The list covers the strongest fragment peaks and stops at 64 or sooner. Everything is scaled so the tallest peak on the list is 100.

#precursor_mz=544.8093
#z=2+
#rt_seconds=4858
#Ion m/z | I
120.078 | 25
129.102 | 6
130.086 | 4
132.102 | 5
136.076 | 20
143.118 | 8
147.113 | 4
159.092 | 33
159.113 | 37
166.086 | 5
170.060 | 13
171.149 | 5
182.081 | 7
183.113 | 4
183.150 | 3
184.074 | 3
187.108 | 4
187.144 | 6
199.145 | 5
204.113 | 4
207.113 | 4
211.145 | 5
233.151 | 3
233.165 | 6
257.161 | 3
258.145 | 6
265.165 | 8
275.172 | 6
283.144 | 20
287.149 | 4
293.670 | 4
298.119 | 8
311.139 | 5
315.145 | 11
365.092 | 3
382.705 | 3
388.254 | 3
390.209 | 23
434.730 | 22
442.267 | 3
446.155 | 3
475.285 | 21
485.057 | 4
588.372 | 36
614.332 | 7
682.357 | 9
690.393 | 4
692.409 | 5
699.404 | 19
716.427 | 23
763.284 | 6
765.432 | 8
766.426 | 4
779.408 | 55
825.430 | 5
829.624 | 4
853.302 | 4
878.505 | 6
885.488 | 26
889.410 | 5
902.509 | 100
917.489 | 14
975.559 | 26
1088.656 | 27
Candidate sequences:
- SVWQISLQK | firm
PTMs: none
Elemental formula: C50H81N13O14
Calculated mass: 1087.6026 Da
Backbone bonds with an ion: 7 of 8
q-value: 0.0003
Taxon: Homo sapiens
Precursor neutral mass: 1087.604 Da
Order taken from the database: S1-V2
Peaks accounted for: 129.102: y1-H2O, 130.086: y1-NH3, 147.113: y1, 159.092: Imm-W, 159.113: a2, 187.108: b2, 257.161: y2-H2O, 258.145: y2-NH3, 275.172: y2, 287.149: int(WQ-CO), 315.145: int(WQ), 388.254: y3, 442.267: int(QISL), 475.285: y4, 588.372: y5, 614.332: b5, 699.404: y6-NH3, 716.427: y6, 885.488: y7-NH3, 902.509: y7

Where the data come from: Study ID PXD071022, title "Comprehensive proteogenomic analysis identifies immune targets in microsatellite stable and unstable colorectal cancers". In terms of species, the sample is from Homo sapiens. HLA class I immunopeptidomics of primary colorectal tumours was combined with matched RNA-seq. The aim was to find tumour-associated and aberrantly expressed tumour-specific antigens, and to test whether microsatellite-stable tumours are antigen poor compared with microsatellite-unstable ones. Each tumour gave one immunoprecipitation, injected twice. Sample conditions: material: primary tumor tissue (colon); clinical group: gastrointestinal stromal tumor; extract: HLA class I peptides (W6/32 immunoprecipitation). No digest: the peptides were measured without adding a protease. Source instrument: Orbitrap Ascend.